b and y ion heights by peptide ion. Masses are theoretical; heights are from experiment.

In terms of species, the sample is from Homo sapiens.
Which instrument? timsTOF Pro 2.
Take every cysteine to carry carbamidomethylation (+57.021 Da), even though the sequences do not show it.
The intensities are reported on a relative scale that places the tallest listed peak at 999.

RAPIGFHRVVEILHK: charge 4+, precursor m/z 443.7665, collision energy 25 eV
320.195(743) [y5++]
325.198(818) [b3+]
438.282(999) [b4+]
468.270(843) [b8++]
495.304(756) [b5+]
497.314(649) [y8++]
517.804(749) [b9++]
565.843(899) [y9++]
567.338(506) [b10++]
631.859(986) [b11++]
639.378(406) [y10++]
639.382(206) [y5+]
642.372(762) [b6+]
667.888(780) [y11++]
688.401(244) [b12++]
724.430(381) [y12++]
744.944(687) [b13++]
779.431(237) [b7+]

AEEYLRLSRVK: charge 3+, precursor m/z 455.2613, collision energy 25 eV
330.130(162) [b3+]
402.282(98) [y3+]
489.314(180) [y4+]
517.827(422) [y8++]
582.348(999) [y9++]
602.398(240) [y5+]
646.870(435) [y10++]
758.500(82) [y6+]

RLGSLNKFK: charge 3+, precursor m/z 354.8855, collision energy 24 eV
270.192(383) [b2+]
294.181(232) [y2+]
325.205(358) [y5++]
327.214(383) [b3+]
397.232(367) [y7++]
414.246(999) [b4+]
422.276(203) [y3+]
458.772(383) [b8++]
527.330(351) [b5+]
536.319(403) [y4+]
641.373(106) [b6+]
736.435(242) [y6+]
769.468(148) [b7+]

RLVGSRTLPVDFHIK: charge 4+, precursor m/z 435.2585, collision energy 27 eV
335.211(43) [b6++]
385.735(999) [b7++]
397.256(425) [y3+]
442.277(531) [b8++]
513.314(565) [b5+]
544.324(478) [y4+]
597.851(434) [b11++]
613.356(714) [y10++]
659.351(314) [y5+]
758.420(285) [y6+]
855.472(430) [y7+]

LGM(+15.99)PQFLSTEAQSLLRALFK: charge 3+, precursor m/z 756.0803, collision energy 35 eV
318.148(664) [b3+]
573.853(695) [y10++]
638.375(552) [y11++]
688.898(602) [y12++]
690.328(335) [b6+]
732.414(677) [y13++]
788.956(627) [y14++]
803.412(211) [b7+]
860.572(285) [y7+]
862.491(757) [y15++]
975.046(999) [y17++]
1048.564(211) [y18++]

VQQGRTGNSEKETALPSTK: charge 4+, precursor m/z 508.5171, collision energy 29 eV
248.160(428) [y2+]
335.193(527) [y3+]
421.217(763) [b8++]
432.245(999) [y4+]
545.329(565) [y5+]
616.366(987) [y6+]
670.363(521) [b6+]
717.414(751) [y7+]
731.873(552) [y14++]
846.457(596) [y8+]
902.463(652) [y17++]
928.460(509) [b9+]
974.552(434) [y9+]

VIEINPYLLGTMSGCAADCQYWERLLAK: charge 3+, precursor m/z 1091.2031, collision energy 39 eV
213.160(463) [b2+]
342.202(791) [b3+]
455.286(212) [b4+]
569.329(999) [b5+]
600.419(185) [y5+]
666.382(363) [b6+]
776.882(428) [y12++]
829.445(243) [b7+]
920.927(150) [y15++]
942.529(312) [b8+]
964.443(363) [y16++]
1029.963(224) [y17++]
1055.614(301) [b9+]
1080.487(520) [y18++]
1108.998(309) [y19++]
1112.635(127) [b10+]
1165.540(150) [y20++]
1213.683(243) [b11+]
1222.082(320) [y21++]
1303.614(366) [y22++]
1352.140(359) [y23++]
1409.161(336) [y24++]
1465.703(170) [y25++]
1530.225(216) [y26++]

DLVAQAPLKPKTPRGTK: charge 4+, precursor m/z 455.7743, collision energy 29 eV
399.224(353) [b4+]
506.817(451) [y9++]
558.336(796) [y5+]
581.353(552) [b11++]
611.885(422) [y11++]
647.404(552) [y12++]
659.383(426) [y6+]
746.952(528) [y14++]
884.531(999) [y8+]
1125.710(280) [y10+]
1222.763(288) [y11+]